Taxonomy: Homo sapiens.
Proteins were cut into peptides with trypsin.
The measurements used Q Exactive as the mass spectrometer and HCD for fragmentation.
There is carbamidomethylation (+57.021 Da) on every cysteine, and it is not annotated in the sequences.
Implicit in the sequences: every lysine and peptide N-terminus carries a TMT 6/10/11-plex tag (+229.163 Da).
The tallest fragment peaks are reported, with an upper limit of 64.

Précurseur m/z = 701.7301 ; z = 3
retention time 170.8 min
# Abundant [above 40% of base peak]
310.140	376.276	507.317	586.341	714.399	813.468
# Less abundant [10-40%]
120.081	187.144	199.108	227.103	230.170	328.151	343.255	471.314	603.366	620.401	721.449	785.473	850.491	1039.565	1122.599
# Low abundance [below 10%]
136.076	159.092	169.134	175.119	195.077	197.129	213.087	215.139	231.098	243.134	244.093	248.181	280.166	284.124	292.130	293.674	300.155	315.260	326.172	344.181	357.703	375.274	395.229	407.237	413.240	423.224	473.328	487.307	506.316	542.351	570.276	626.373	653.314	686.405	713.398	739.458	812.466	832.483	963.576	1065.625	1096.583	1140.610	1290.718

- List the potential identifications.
  - LQDQVPETIETLMK - 99%

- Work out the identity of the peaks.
  376.276 y1, 507.317 y2, 620.401 y3, 721.449 y4, 850.491 y5, 963.576 y6, 1290.718 y9, 343.255 b1, 471.314 b2, 586.341 b3, 714.399 b4, 813.468 b5, 1039.565 b7, 1140.610 b8, 832.483 y5-H2O, 1122.599 b8-H2O, 315.260 a1, 686.405 a4, 785.473 a5, 169.134 int. VP-CO, 187.144 int. TI-CO, 197.129 int. VP, 199.108 int. PE-CO, 213.087 int. ET-H2O, 215.139 int. TI, 227.103 int. PE, 231.098 int. ET, 243.134 int. IE, 244.093 int. QD, 310.140 int. PET-H2O, 326.172 int. VPE, 328.151 int. PET, 344.181 int. ETI, 570.276 int. PETIE, 230.170 cleaved tag

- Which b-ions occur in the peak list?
  b1, b2, b3, b4, b5, b7 and b8.

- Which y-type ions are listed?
  y1, y2, y3, y4, y5, y6 and y9.

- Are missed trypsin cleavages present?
  No.

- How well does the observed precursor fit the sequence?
  The mass error is -0.7 ppm, as the calculated m/z is 701.7306.